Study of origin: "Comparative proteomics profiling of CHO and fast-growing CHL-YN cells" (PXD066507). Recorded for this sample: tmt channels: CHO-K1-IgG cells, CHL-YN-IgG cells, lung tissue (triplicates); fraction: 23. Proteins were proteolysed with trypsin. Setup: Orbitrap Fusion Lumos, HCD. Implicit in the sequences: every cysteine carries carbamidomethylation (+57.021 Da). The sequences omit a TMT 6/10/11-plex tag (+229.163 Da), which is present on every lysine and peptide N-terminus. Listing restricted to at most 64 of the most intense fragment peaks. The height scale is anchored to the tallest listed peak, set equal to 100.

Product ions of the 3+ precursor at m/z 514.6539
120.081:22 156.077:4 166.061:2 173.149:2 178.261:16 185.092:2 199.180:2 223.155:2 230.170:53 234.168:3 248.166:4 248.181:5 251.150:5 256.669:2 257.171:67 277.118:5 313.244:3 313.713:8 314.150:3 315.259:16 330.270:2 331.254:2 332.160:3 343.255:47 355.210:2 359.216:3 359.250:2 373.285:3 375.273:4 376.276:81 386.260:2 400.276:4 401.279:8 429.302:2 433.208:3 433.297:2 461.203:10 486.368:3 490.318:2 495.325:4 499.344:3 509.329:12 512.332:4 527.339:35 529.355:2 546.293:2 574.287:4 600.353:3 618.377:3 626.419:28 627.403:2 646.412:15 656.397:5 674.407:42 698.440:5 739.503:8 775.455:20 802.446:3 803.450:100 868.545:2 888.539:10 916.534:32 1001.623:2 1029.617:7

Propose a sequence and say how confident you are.
LPSFELLHK
ID confidence: confident
Next best: nothing close

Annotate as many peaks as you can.
376.28 y1 +K; 257.17 y2++ +H; 626.42 y3 +L; 313.71 y3++; 739.50 y4 +L; 868.55 y5 +E; 600.35 y8++ +PSF; 343.26 b1 +L; 527.34 b3 +PS; 674.41 b4 +F; 803.45 b5 +E; 916.53 b6 +L; 1029.62 b7 +L; 359.25 y1-NH3; 495.33 y2-H2O; 509.33 b3-H2O; 656.40 b4-H2O; 315.26 a1; 499.34 a3; 646.41 a4; 775.46 a5; 888.54 a6; 1001.62 a7; 185.09 internal-PS; 223.16 internal-LH-CO; 251.15 internal-LH; 277.12 internal-FE; 314.15 internal-PSF-H2O; 332.16 internal-PSF; 461.20 internal-PSFE; 574.29 internal-PSFEL; 120.08 imm F; 230.17 intact tag

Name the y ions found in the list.
y1, y2, y3, y4, y5 and y8.

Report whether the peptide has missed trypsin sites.
Missed cleavages: none.

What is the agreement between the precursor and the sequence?
From the calculated m/z, 514.6534, an error of +1.0 ppm follows.